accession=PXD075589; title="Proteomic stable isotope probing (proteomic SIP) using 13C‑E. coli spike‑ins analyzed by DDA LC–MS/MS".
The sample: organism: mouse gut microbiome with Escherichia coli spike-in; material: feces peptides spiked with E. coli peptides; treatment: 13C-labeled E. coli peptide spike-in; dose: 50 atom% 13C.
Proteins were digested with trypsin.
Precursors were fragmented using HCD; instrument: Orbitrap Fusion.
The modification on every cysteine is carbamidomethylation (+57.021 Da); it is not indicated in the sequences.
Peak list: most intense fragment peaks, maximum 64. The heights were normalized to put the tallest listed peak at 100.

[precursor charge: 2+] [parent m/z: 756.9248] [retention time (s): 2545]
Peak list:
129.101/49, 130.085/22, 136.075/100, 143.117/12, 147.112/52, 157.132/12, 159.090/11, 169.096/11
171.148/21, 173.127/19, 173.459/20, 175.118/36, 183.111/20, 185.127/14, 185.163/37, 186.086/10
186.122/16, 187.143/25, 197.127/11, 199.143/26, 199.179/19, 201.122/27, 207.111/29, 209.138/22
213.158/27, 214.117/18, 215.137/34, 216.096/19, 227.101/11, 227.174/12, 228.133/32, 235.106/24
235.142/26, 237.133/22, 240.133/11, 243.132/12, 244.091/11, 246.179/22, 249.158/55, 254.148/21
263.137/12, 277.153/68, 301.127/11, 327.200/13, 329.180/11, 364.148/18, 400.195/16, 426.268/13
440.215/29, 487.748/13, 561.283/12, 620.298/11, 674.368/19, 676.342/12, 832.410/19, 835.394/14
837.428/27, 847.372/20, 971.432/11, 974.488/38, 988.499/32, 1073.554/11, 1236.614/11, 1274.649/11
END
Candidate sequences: {"VVINVGVGDAIQNSK": 0.90}
Modifications: none
Formula: C65H113N19O22
Matched intensity: 16%
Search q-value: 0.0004
Precursor neutral mass: 1511.835 Da
Residues whose order the peaks leave open: I3-N4, G6-V7, G8-S14
Fragment annotation: 147.112 = y1, 832.410 = y8, 988.499 = y10, 199.143 = b2, 426.268 = b4, 129.101 = y1-H2O, 130.085 = y1-NH3, 171.148 = a2